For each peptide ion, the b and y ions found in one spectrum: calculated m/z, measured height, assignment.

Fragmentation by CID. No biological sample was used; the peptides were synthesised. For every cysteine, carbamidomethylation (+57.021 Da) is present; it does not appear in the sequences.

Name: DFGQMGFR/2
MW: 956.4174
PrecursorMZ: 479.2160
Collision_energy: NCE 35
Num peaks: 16
175.119 11 y1
263.103 33 b2
319.658 2 y5(2+)
320.124 6 b3
322.187 7 y2
348.168 5 y6(2+)
379.209 32 y3
421.703 6 y7(2+)
448.183 18 b4
510.249 39 y4
579.223 18 b5
636.245 4 b6
638.308 11 y5
695.329 100 y6
783.313 5 b7
842.398 1 y7

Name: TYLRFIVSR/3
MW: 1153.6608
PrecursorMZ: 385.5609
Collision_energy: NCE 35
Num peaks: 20
175.119 1 y1
181.113 1 y3(2+)
262.151 2 y2
265.118 9 b2
267.655 1 b4(2+)
311.190 1 y5(2+)
341.190 1 b5(2+)
361.219 10 y3
378.202 1 b3
389.240 1 y6(2+)
397.732 3 b6(2+)
445.782 100 y7(2+)
474.303 1 y4
490.782 1 b8(2+)
527.314 8 y8(2+)
534.303 1 b4
621.372 1 y5
681.372 1 b5
777.473 1 y6
794.456 1 b6

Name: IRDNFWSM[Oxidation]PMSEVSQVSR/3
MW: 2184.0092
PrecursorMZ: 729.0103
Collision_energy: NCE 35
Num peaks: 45
245.143 3 y4(2+)
262.151 13 y2
270.192 2 b2
288.659 3 y5(2+)
338.193 4 y6(2+)
361.219 14 y3
385.219 6 b3
402.714 5 y7(2+)
416.709 5 b6(2+)
446.230 5 y8(2+)
460.225 4 b7(2+)
489.278 20 y4
499.262 8 b4
533.742 28 b8(2+)
560.277 100 y10(2+)
576.310 82 y5
582.269 16 b9(2+)
633.794 32 y11(2+)
646.331 29 b5
647.789 36 b10(2+)
675.378 57 y6
677.310 28 y12(2+)
691.305 40 b11(2+)
755.826 18 b12(2+)
770.350 17 y13(2+)
804.421 28 y7
805.361 74 b13(2+)
832.410 33 b6
843.884 11 y14(2+)
848.877 20 b14(2+)
891.453 75 y8
900.906 5 y15(2+)
912.906 26 b15(2+)
919.442 29 b7
962.440 54 b16(2+)
1005.956 24 b17(2+)
1022.494 10 y9
1036.470 5 y17(2+)
1066.477 72 b8
1119.546 73 y10
1163.530 2 b9
1266.582 2 y11
1294.571 4 b10
1353.614 2 y12
1381.603 1 b11

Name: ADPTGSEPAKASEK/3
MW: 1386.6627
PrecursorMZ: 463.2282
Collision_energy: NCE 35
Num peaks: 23
147.113 1 y1
187.071 12 b2
276.155 1 y2
284.124 1 b3
363.187 1 y3
365.708 1 y7(2+)
385.172 1 b4
430.230 1 y8(2+)
434.225 2 y4
442.193 1 b5
473.746 1 y9(2+)
477.730 1 b10(2+)
502.256 7 y10(2+)
529.225 1 b6
552.780 6 y11(2+)
562.320 1 y5
601.307 100 y12(2+)
621.286 1 b13(2+)
633.357 1 y6
658.820 1 y13(2+)
730.409 1 y7
826.358 1 b9
859.452 1 y8

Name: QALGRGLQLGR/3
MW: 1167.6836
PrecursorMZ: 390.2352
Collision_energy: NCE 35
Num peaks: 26
173.116 5 y3(2+)
175.119 6 y1
200.103 7 b2
232.140 34 y2
237.145 19 y4(2+)
292.169 1 b6(2+)
293.687 2 y5(2+)
313.187 8 b3
322.198 3 y6(2+)
345.224 75 y3
348.711 10 b7(2+)
370.208 2 b4
400.248 13 y7(2+)
412.741 1 b8(2+)
428.759 100 y8(2+)
469.283 2 b9(2+)
473.283 97 y4
485.301 84 y9(2+)
497.793 3 b10(2+)
520.820 7 y10(2+)
526.310 1 b5
583.331 1 b6
586.367 2 y5
643.389 3 y6
696.415 2 b7
824.474 1 b8

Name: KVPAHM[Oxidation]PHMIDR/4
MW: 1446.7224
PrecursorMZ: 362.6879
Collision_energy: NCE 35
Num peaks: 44
114.589 1 b2(2+)
145.577 1 y2(2+)
163.115 1 b3(2+)
175.119 6 y1
178.445 1 b5(3+)
198.634 1 b4(2+)
202.119 1 y3(2+)
224.448 1 y5(3+)
227.456 1 b6(3+)
228.171 1 b2
256.799 1 y6(3+)
267.163 3 b5(2+)
267.639 22 y4(2+)
305.494 3 b8(3+)
305.811 6 y7(3+)
325.223 1 b3
336.168 13 y5(2+)
340.681 4 b6(2+)
349.174 2 b9(3+)
351.497 8 y8(3+)
375.176 1 y9(3+)
384.695 20 y6(2+)
386.869 15 b10(3+)
389.207 1 b7(2+)
396.261 2 b4
403.230 20 y3
407.527 100 y10(3+)
440.550 29 y11(3+)
457.737 10 b8(2+)
458.212 26 y7(2+)
523.257 2 b9(2+)
526.742 7 y8(2+)
533.319 1 b5
534.270 10 y4
562.260 3 y9(2+)
579.799 1 b10(2+)
610.787 2 y10(2+)
637.313 1 b11(2+)
660.321 1 y11(2+)
671.329 1 y5
680.355 1 b6
768.382 1 y6
777.408 1 b7
915.418 1 y7

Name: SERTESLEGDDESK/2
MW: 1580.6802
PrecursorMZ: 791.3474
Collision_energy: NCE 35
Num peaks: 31
234.145 16 y2
363.187 22 y3
373.183 9 b3
402.198 1 b7(2+)
474.231 5 b4
478.214 47 y4
495.230 1 b9(2+)
554.736 1 y10(2+)
593.241 8 y5
603.273 40 b5
605.260 1 y11(2+)
610.257 4 b11(2+)
650.263 61 y6
674.779 12 b12(2+)
683.310 65 y12(2+)
690.305 14 b6
718.295 6 b13(2+)
747.831 8 y13(2+)
779.305 20 y7
803.389 21 b7
892.389 11 y8
932.432 84 b8
979.421 31 y9
989.453 12 b9
1104.480 100 b10
1108.464 6 y10
1209.512 18 y11
1219.507 93 b11
1348.550 88 b12
1365.613 2 y12
1435.582 27 b13

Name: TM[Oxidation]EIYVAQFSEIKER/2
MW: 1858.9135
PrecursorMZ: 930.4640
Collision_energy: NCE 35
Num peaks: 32
304.162 5 y2
378.133 20 b3
432.257 12 y3
454.745 1 y7(2+)
491.217 18 b4
545.341 22 y4
554.293 4 y9(2+)
603.828 2 y10(2+)
654.280 10 b5
674.383 9 y5
685.359 9 y11(2+)
741.901 20 y12(2+)
753.349 15 b6
761.415 38 y6
778.887 3 b13(2+)
806.422 29 y13(2+)
824.386 7 b7
843.408 1 b14(2+)
908.484 60 y7
952.444 4 b8
1036.542 42 y8
1099.513 7 b9
1107.579 100 y9
1186.545 3 b10
1206.648 49 y10
1315.588 3 b11
1369.711 54 y11
1428.672 3 b12
1482.795 6 y12
1556.766 1 b13
1611.838 5 y13
1685.809 5 b14

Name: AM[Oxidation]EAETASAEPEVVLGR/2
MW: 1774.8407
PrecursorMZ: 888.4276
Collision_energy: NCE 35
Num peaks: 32
345.224 9 y3
348.122 4 b3
419.159 5 b4
444.293 18 y4
485.272 1 y9(2+)
543.361 5 y5
548.202 8 b5
564.306 1 y11(2+)
649.250 8 b6
672.404 2 y6
679.352 1 y13(2+)
720.287 25 b7
769.457 100 y7
779.391 4 y15(2+)
807.319 13 b8
852.909 3 y16(2+)
878.356 11 b9
898.499 57 y8
969.536 34 y9
1007.399 38 b10
1056.568 75 y10
1104.451 1 b11
1127.605 24 y11
1228.653 28 y12
1233.494 2 b12
1332.562 10 b13
1357.696 10 y13
1428.733 3 y14
1431.631 10 b14
1544.715 6 b15
1557.776 2 y15
1601.736 1 b16

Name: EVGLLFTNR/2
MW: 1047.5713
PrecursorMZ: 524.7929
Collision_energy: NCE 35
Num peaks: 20
175.119 2 y1
229.118 5 b2
269.143 1 y4(2+)
286.140 3 b3
289.162 8 y2
325.685 1 y5(2+)
382.227 8 y6(2+)
390.210 41 y3
399.224 9 b4
410.737 5 y7(2+)
460.272 1 y8(2+)
512.308 18 b5
537.278 100 y4
650.362 73 y5
659.376 4 b6
760.424 2 b7
763.446 2 y6
820.468 21 y7
874.467 1 b8
919.536 1 y8

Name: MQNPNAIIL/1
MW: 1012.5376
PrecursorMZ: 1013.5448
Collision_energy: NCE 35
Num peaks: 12
358.270 1 y3
374.149 1 b3
429.307 1 y4
471.202 1 b4
543.350 1 y5
585.245 1 b5
640.403 24 y6
656.282 12 b6
754.446 20 y7
769.366 77 b7
882.450 100 b8
882.504 100 y8